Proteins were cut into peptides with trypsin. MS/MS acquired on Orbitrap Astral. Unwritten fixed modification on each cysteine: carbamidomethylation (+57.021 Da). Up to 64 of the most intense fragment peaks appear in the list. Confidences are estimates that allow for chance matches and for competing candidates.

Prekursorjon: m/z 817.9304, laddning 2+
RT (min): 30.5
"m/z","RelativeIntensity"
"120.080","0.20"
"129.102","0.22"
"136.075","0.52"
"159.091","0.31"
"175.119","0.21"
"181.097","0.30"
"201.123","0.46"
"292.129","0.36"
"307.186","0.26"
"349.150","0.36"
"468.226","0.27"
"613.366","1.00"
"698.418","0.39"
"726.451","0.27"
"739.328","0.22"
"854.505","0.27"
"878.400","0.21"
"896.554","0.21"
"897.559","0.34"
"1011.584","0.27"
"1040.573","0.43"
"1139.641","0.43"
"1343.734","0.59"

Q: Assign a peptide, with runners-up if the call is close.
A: YQGFVDAGVPELLAR (firm, 99%)

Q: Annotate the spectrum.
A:
175.119 y1
698.418 y6
854.505 y8
1040.573 y10
1139.641 y11
1343.734 y13
292.129 b2
349.150 b3
120.080 Imm-F
136.075 Imm-Y